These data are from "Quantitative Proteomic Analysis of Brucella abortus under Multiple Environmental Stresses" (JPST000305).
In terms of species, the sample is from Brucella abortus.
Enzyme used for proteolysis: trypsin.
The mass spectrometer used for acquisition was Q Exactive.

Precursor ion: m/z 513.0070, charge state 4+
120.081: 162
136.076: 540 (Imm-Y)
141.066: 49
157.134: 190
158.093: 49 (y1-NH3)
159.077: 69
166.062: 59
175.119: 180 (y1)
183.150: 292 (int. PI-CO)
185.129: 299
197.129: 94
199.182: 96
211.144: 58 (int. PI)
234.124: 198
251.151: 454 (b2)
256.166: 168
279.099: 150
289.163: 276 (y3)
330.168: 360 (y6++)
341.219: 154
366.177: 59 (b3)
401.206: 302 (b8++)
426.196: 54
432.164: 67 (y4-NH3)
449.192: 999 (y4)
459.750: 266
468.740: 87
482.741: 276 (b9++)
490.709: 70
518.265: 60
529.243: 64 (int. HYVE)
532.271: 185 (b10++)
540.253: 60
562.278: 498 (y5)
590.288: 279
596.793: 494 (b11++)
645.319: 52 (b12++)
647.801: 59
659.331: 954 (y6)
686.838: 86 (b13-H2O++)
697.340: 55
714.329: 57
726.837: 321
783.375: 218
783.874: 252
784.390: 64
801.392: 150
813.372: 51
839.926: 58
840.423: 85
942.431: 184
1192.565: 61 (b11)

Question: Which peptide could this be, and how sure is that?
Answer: LHDAGIGHYVEPTPIC(cam)GGR
Estimated probability: 99%

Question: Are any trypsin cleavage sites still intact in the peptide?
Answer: None were missed.

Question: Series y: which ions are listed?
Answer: y1, y3, y4, y5 and y6.

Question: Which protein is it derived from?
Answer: N-acetylmuramoyl-L-alanine amidase (BruAb1_1439, Q57C65), residues 175 to 193.

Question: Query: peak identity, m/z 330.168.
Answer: The ion observed at m/z 330.168 is y6++. It represents the last 6 residues (PICGGR), charge 2+.